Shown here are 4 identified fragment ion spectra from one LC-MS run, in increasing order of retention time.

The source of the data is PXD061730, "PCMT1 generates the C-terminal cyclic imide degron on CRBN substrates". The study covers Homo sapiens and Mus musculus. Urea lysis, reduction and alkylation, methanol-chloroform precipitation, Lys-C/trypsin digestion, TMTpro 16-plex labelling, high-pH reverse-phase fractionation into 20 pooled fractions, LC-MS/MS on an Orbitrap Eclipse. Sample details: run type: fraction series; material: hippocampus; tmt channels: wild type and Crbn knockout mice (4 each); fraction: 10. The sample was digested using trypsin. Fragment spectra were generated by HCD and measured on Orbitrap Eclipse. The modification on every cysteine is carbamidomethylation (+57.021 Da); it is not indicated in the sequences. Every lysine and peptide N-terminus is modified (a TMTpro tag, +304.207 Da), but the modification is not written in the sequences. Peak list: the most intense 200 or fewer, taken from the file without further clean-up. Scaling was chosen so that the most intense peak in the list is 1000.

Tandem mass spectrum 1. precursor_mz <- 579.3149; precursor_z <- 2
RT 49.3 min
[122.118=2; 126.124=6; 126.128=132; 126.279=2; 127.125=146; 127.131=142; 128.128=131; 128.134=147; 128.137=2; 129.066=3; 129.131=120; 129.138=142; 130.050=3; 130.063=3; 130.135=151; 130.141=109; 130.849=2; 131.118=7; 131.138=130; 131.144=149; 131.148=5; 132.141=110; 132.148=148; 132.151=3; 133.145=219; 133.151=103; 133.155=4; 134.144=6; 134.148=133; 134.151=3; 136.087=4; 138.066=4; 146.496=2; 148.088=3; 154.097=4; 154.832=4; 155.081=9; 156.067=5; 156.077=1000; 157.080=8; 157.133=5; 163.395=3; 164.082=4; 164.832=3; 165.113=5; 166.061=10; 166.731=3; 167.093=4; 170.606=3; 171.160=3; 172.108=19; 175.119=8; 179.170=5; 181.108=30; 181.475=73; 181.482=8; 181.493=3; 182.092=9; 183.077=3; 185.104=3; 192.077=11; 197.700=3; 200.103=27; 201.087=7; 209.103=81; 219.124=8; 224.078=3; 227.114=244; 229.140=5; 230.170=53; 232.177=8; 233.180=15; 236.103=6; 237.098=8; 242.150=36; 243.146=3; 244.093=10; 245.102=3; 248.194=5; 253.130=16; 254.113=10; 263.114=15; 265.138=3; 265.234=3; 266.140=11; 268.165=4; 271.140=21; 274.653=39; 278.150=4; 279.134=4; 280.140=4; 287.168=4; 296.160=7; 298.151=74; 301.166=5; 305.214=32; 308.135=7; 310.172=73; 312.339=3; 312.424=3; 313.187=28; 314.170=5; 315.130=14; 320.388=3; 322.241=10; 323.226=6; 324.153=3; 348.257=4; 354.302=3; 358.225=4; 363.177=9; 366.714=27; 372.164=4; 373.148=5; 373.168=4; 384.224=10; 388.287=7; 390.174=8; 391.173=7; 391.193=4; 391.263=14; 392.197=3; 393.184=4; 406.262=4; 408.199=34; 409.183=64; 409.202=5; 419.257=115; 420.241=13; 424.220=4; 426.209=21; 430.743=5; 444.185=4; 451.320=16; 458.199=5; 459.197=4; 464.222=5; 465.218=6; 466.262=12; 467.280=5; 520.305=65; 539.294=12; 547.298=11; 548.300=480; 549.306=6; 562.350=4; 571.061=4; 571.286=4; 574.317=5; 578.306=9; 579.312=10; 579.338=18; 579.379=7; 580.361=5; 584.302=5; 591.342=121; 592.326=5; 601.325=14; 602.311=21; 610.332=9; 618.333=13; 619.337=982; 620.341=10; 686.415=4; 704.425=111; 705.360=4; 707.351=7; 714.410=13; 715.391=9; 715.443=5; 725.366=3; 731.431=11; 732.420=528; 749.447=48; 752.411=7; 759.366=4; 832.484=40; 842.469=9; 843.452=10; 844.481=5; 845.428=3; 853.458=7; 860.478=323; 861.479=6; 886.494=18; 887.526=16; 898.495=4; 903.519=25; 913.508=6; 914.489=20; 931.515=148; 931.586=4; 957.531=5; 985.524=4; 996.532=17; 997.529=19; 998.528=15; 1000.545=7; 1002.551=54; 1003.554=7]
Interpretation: NEAIQAAH 99%
Explained peaks: 156.077 (y(1)); 227.114 (y(2)); 298.151 (y(3)); 426.209 (y(4)); 539.294 (y(5)); 610.332 (y(6)); 419.257 (b(1)); 548.300 (b(2)); 619.337 (b(3)); 732.420 (b(4)); 860.478 (b(5)); 931.515 (b(6)); 1002.551 (b(7)); 138.066 (y(1)-H2O); 209.103 (y(2)-H2O); 280.140 (y(3)-H2O); 408.199 (y(4)-H2O); 409.183 (y(4)-NH3); 601.325 (b(3)-H2O); 602.311 (b(3)-NH3); 714.410 (b(4)-H2O); 715.391 (b(4)-NH3); 842.469 (b(5)-H2O); 843.452 (b(5)-NH3); 913.508 (b(6)-H2O); 914.489 (b(6)-NH3); 985.524 (b(7)-NH3); 391.263 (a(1)); 520.305 (a(2)); 591.342 (a(3)); 704.425 (a(4)); 832.484 (a(5)); 903.519 (a(6)); 579.312 (precursor(2+)); 172.108 (int(QA-CO)); 183.077 (int(EA-H2O)); 200.103 (int(QA)); 201.087 (int(EA)); 242.150 (int(IQ)); 271.140 (int(QAA)); 296.160 (int(EAI-H2O)); 313.187 (int(AIQ)); 314.170 (int(EAI)); 384.224 (int(AIQA)); 305.214 (cleaved tag); 126.124 (reporter ion); 126.128 (reporter ion); 127.125 (reporter ion); 127.131 (reporter ion); 128.128 (reporter ion); 128.134 (reporter ion); 128.137 (reporter ion); 129.131 (reporter ion); 129.138 (reporter ion); 130.135 (reporter ion); 130.141 (reporter ion); 131.138 (reporter ion); 131.144 (reporter ion); 131.148 (reporter ion); 132.141 (reporter ion); 132.148 (reporter ion); 132.151 (reporter ion); 133.145 (reporter ion); 133.151 (reporter ion); 133.155 (reporter ion); 134.144 (reporter ion); 134.148 (reporter ion); 134.151 (reporter ion); 157.080 (y(1) M+1); 409.202 (y(4)-H2O M+1); 549.306 (b(2) M+1); 620.341 (b(3) M+1); 861.479 (b(5) M+1); 1003.554 (b(7) M+1)

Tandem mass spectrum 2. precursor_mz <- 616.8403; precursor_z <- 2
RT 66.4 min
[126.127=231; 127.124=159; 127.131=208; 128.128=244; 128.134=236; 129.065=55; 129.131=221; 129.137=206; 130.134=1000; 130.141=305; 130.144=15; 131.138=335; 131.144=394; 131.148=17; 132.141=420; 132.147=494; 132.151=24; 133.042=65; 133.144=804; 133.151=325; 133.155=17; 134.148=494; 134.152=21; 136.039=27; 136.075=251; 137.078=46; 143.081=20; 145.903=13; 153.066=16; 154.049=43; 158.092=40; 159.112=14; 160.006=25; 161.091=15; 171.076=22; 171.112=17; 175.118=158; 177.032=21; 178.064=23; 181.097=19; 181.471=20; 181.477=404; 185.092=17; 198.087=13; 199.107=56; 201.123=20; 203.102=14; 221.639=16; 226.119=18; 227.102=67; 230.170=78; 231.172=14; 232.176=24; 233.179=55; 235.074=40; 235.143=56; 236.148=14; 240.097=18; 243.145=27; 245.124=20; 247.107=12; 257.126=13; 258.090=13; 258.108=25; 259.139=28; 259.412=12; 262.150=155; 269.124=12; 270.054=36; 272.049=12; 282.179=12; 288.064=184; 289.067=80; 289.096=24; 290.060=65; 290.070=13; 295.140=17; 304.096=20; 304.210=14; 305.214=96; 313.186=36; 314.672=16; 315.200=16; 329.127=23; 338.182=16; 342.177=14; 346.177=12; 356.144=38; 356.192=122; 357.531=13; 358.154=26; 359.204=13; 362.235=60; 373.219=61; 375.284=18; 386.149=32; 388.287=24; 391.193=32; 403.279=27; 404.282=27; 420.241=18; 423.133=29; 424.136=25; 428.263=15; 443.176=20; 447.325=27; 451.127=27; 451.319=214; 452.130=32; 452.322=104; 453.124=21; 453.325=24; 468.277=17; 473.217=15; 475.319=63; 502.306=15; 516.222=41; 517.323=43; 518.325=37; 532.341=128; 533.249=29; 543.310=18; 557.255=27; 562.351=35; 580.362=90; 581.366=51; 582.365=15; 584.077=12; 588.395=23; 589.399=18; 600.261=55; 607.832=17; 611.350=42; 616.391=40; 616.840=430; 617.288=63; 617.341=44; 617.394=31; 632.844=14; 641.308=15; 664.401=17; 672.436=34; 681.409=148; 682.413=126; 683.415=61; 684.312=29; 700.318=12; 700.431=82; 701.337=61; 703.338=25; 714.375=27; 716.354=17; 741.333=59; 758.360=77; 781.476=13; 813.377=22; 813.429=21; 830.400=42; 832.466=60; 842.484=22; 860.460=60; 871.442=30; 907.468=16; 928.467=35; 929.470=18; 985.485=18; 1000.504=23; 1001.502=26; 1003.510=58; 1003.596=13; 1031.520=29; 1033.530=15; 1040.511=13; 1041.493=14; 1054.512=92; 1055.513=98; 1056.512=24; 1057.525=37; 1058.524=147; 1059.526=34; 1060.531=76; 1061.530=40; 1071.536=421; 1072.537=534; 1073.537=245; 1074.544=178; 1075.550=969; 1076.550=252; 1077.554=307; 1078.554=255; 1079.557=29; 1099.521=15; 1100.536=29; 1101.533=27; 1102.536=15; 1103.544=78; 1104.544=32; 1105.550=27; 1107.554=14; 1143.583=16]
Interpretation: GLGPACPTR 99%
Explained peaks: 175.118 (y(1)); 373.219 (y(3)); 533.249 (y(4)); 701.337 (y(6)); 758.360 (y(7)); 871.442 (y(8)); 362.235 (b(1)); 475.319 (b(2)); 532.341 (b(3)); 700.431 (b(5)); 860.460 (b(6)); 158.092 (y(1)-NH3); 259.139 (y(2)-NH3); 356.192 (y(3)-NH3); 516.222 (y(4)-NH3); 684.312 (y(6)-NH3); 741.333 (y(7)-NH3); 447.325 (a(2)); 672.436 (a(5)); 832.466 (a(6)); 607.832 (precursor-H2O(2+)); 616.840 (precursor(2+)); 133.042 (immonium C(cam)); 305.214 (cleaved tag); 126.127 (reporter ion); 127.124 (reporter ion); 127.131 (reporter ion); 128.128 (reporter ion); 128.134 (reporter ion); 129.131 (reporter ion); 129.137 (reporter ion); 130.134 (reporter ion); 130.141 (reporter ion); 130.144 (reporter ion); 131.138 (reporter ion); 131.144 (reporter ion); 131.148 (reporter ion); 132.141 (reporter ion); 132.147 (reporter ion); 132.151 (reporter ion); 133.144 (reporter ion); 133.151 (reporter ion); 133.155 (reporter ion); 134.148 (reporter ion); 134.152 (reporter ion); 617.341 (precursor(2+) M+1)

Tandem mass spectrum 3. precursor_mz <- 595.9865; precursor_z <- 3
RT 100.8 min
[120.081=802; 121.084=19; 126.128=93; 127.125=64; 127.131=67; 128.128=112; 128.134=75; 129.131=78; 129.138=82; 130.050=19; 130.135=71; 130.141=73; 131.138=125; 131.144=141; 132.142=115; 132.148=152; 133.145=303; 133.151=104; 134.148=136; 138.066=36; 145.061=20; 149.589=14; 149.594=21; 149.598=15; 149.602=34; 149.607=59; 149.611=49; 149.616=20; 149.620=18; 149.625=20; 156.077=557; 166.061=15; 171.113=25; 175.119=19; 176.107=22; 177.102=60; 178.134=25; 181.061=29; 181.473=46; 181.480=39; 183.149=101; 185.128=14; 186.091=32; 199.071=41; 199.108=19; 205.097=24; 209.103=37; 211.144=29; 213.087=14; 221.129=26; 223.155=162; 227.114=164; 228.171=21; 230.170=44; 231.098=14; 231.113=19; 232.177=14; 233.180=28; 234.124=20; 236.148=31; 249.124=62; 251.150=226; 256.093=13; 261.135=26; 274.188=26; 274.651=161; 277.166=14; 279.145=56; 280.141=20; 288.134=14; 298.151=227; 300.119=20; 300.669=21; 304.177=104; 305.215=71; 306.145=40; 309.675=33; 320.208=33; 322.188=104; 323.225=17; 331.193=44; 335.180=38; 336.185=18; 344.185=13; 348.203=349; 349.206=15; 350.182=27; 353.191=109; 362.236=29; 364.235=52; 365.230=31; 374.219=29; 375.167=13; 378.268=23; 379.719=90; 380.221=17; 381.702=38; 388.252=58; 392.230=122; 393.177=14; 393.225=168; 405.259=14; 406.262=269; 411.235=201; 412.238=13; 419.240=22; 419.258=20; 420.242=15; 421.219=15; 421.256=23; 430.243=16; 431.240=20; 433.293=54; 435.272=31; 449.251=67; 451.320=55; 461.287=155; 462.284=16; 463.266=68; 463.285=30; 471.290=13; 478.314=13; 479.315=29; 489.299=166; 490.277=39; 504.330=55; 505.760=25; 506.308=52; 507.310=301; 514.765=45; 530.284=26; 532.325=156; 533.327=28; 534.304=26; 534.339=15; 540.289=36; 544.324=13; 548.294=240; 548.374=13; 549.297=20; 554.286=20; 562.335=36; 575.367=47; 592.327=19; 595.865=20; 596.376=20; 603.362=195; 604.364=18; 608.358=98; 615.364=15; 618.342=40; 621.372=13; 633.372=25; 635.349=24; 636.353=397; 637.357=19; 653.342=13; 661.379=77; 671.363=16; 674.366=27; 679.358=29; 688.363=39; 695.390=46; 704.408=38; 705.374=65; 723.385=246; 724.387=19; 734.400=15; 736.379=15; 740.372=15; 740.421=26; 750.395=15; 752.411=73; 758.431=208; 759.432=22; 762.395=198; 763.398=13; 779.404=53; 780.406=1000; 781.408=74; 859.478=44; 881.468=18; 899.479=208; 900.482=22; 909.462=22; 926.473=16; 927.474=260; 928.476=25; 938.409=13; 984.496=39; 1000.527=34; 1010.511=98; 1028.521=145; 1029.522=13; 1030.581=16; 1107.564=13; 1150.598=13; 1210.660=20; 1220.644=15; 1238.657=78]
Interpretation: TTESGFTPLHIAAH 99%
Explained peaks: 156.077 (y(1)); 227.114 (y(2)); 298.151 (y(3)); 411.235 (y(4)); 548.294 (y(5)); 274.651 (y(5)(2+)); 661.379 (y(6)); 331.193 (y(6)(2+)); 758.431 (y(7)); 379.719 (y(7)(2+)); 859.478 (y(8)); 430.243 (y(8)(2+)); 1150.598 (y(11)); 406.262 (b(1)); 507.310 (b(2)); 636.353 (b(3)); 723.385 (b(4)); 780.406 (b(5)); 927.474 (b(6)); 1028.521 (b(7)); 1238.657 (b(9)); 688.363 (b(10)(2+)); 138.066 (y(1)-H2O); 209.103 (y(2)-H2O); 280.141 (y(3)-H2O); 393.225 (y(4)-H2O); 489.299 (b(2)-H2O); 618.342 (b(3)-H2O); 705.374 (b(4)-H2O); 762.395 (b(5)-H2O); 909.462 (b(6)-H2O); 1010.511 (b(7)-H2O); 1107.564 (b(8)-H2O); 1220.644 (b(9)-H2O); 679.358 (b(10)-H2O(2+)); 378.268 (a(1)); 479.315 (a(2)); 608.358 (a(3)); 695.390 (a(4)); 752.411 (a(5)); 899.479 (a(6)); 1000.527 (a(7)); 1210.660 (a(9)); 145.061 (int(SG)); 171.113 (int(TP-CO)); 177.102 (int(GF-CO)); 183.149 (int(PL-CO)); 185.128 (int(IA)); 199.108 (int(TP)); 205.097 (int(GF)); 211.144 (int(PL)); 213.087 (int(TE-H2O)); 221.129 (int(FT-CO)); 223.155 (int(LH-CO)); 231.098 (int(TE)); 231.113 (int(FT-H2O)); 249.124 (int(FT)); 251.150 (int(LH)); 288.134 (int(GFT-H2O)); 306.145 (int(GFT)); 322.188 (int(HIA)); 348.203 (int(PLH)); 364.235 (int(LHI)); 393.177 (int(SGFT)); 435.272 (int(LHIA)); 449.251 (int(TPLH)); 461.287 (int(PLHI)); 532.325 (int(PLHIA)); 603.362 (int(PLHIAA)); 120.081 (immonium F); 305.215 (cleaved tag); 126.128 (reporter ion); 127.125 (reporter ion); 127.131 (reporter ion); 128.128 (reporter ion); 128.134 (reporter ion); 129.131 (reporter ion); 129.138 (reporter ion); 130.135 (reporter ion); 130.141 (reporter ion); 131.138 (reporter ion); 131.144 (reporter ion); 132.142 (reporter ion); 132.148 (reporter ion); 133.145 (reporter ion); 133.151 (reporter ion); 134.148 (reporter ion); 121.084 (immonium F M+1); 349.206 (int(PLH) M+1); 380.221 (y(7)(2+) M+1); 412.238 (y(4) M+1); 533.327 (int(PLHIA) M+1); 549.297 (y(5) M+1); 604.364 (int(PLHIAA) M+1); 637.357 (b(3) M+1); 724.387 (b(4) M+1); 759.432 (y(7) M+1); 763.398 (b(5)-H2O M+1); 781.408 (b(5) M+1); 900.482 (a(6) M+1); 928.476 (b(6) M+1); 1029.522 (b(7) M+1)

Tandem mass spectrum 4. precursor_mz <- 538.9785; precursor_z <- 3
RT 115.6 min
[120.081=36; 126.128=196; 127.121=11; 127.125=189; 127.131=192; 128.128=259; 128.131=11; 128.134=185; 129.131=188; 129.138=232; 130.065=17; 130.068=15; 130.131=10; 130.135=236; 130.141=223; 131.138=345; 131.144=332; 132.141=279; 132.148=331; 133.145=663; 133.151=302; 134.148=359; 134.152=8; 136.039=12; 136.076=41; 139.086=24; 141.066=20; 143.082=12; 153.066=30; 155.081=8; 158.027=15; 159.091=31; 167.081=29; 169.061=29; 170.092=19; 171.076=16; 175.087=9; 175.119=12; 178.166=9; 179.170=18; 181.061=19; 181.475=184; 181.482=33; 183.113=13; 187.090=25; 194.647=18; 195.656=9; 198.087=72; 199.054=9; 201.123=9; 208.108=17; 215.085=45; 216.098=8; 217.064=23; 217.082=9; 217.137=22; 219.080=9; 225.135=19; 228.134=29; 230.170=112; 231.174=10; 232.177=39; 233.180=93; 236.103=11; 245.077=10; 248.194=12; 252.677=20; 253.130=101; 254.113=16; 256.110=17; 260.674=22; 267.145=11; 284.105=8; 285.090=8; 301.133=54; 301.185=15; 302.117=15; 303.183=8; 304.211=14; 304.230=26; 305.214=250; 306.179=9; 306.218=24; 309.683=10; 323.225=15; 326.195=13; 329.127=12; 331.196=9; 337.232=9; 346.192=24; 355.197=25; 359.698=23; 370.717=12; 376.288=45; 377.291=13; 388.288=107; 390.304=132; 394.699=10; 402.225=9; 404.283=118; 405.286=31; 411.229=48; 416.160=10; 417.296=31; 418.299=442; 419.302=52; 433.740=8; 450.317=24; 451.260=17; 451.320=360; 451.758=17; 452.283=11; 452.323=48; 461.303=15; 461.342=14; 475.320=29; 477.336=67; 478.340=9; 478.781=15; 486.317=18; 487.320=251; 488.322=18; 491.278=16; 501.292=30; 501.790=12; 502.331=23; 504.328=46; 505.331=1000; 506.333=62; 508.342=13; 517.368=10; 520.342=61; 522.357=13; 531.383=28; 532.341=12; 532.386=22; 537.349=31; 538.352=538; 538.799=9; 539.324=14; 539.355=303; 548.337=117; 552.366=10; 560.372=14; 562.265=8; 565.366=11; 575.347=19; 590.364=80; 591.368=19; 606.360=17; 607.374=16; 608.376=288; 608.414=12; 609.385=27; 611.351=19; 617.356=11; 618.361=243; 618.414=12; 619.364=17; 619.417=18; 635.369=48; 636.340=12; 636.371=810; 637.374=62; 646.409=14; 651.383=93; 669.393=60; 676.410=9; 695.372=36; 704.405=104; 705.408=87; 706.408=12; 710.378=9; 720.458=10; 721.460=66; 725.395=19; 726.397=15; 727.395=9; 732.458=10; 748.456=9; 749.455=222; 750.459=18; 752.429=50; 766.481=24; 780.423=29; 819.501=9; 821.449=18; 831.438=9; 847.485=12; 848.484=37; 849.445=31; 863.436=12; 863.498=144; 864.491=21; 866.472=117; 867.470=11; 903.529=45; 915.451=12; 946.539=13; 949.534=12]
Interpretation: LSMINTMS(-h2o)K 90%
Explained peaks: 451.320 (y(1)); 520.342 (y(2)); 260.674 (y(2)(2+)); 651.383 (y(3)); 326.195 (y(3)(2+)); 752.429 (y(4)); 866.472 (y(5)); 433.740 (y(5)(2+)); 418.299 (b(1)); 505.331 (b(2)); 636.371 (b(3)); 749.455 (b(4)); 863.498 (b(5)); 502.331 (y(2)-H2O); 849.445 (y(5)-NH3); 487.320 (b(2)-H2O); 618.361 (b(3)-H2O); 946.539 (b(6)-H2O); 390.304 (a(1)); 477.336 (a(2)); 608.376 (a(3)); 721.460 (a(4)); 198.087 (int(NT-H2O)); 216.098 (int(NT)); 219.080 (int(SM)); 228.134 (int(IN)); 284.105 (int(TMS(-h2o)-H2O)); 302.117 (int(TMS(-h2o))); 416.160 (int(NTMS(-h2o))); 305.214 (cleaved tag); 126.128 (reporter ion); 127.121 (reporter ion); 127.125 (reporter ion); 127.131 (reporter ion); 128.128 (reporter ion); 128.131 (reporter ion); 128.134 (reporter ion); 129.131 (reporter ion); 129.138 (reporter ion); 130.131 (reporter ion); 130.135 (reporter ion); 130.141 (reporter ion); 131.138 (reporter ion); 131.144 (reporter ion); 132.141 (reporter ion); 132.148 (reporter ion); 133.145 (reporter ion); 133.151 (reporter ion); 134.148 (reporter ion); 134.152 (reporter ion); 306.218 (cleaved tag M+1); 419.302 (b(1) M+1); 452.323 (y(1) M+1); 478.340 (a(2) M+1); 488.322 (b(2)-H2O M+1); 506.333 (b(2) M+1); 609.385 (a(3) M+1); 619.364 (b(3)-H2O M+1); 637.374 (b(3) M+1); 750.459 (b(4) M+1); 867.470 (y(5) M+1)